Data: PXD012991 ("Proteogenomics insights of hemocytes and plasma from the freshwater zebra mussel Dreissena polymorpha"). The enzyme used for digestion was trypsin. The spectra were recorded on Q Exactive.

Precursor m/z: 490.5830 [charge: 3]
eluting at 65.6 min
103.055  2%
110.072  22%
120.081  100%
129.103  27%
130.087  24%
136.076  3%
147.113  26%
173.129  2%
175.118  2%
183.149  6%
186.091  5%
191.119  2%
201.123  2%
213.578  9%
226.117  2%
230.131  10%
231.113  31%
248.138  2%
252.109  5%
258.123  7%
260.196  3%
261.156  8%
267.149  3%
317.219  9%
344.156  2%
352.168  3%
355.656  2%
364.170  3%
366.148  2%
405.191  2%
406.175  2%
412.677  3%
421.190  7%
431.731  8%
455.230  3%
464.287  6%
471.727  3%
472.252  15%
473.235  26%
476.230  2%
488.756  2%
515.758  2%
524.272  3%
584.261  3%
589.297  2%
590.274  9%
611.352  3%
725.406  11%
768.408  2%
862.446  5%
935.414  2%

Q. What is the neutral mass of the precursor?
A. 1468.727 Da [(m/z − 1.00728) × 3].

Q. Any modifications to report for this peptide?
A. No, there is none to report.

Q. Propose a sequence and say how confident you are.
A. QFFANHNFFGLK - 0.99

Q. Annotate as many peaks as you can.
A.
| m/z | ion |
|---|---|
| 110.07 | imm(H) |
| 120.08 | imm(F) |
| 129.10 | y1-H2O+ |
| 130.09 | y1-NH3+ |
| 147.11 | y1+ |
| 248.14 | a2+ |
| 252.11 | internal NH |
| 258.12 | b2-H2O+ |
| 260.20 | y2+ |
| 317.22 | y3+ |
| 352.17 | internal FFG |
| 364.17 | b6-H2O++ |
| 405.19 | b3-H2O+ |
| 406.18 | b3-NH3+ |
| 421.19 | b7-H2O++ |
| 431.73 | y7++ |
| 464.29 | y4+ |
| 476.23 | b4-H2O+ |
| 488.76 | y8++ |
| 515.76 | y9-NH3++ |
| 524.27 | y9++ |
| 589.30 | y10-NH3++ |
| 590.27 | b5-H2O+ |
| 611.35 | y5+ |
| 725.41 | y6+ |
| 862.45 | y7+ |

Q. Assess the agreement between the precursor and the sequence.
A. The m/z calculates to 490.5823, so the error is +1.4 ppm.